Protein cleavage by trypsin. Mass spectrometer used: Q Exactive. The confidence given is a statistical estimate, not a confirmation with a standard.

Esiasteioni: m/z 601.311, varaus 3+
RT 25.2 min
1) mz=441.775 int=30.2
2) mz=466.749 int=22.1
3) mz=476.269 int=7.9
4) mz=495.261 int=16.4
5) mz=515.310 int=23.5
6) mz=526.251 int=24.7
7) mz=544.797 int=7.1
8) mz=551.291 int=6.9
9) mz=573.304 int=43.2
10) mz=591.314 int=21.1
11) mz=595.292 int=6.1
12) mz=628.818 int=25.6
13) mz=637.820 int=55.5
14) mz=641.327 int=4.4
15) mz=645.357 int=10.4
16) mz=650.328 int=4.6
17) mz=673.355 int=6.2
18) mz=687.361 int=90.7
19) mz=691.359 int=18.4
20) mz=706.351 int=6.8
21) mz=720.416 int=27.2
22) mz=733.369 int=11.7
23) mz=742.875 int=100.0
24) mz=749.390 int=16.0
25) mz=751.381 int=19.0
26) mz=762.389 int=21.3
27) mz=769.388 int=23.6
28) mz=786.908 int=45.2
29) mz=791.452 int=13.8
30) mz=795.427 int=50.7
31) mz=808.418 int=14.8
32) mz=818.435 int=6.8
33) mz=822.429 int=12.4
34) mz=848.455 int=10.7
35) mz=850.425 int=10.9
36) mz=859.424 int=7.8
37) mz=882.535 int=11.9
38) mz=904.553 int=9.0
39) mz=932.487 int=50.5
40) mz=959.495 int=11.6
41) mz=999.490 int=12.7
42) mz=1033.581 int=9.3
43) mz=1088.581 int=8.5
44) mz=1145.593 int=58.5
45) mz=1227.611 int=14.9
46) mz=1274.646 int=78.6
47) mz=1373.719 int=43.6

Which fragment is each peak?
526.251 (y4), 795.427 (y7), 932.487 (y8), 466.749 (y8++), 1088.581 (y10), 544.797 (y10++), 1145.593 (y11), 573.304 (y11++), 1274.646 (y12), 637.820 (y12++), 1373.719 (y13), 687.361 (y13++), 751.381 (y14++), 786.908 (y15++), 822.429 (y16++), 628.818 (y12-H2O++), 742.875 (y14-NH3++), 673.355 (b15-H2O++)

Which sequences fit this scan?
TGAAQVEGGVHGLVSYEK (0.99)

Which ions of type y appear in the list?
y4, y7, y8, y10, y11, y12, y13, y14, y15 and y16.

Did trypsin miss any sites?
None present.

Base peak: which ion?
m/z: 742.875 | Ion: y14-NH3++ | Description: the last 14 residues (QVEGGVHGLVSYEK), charge 2+ after loss of ammonia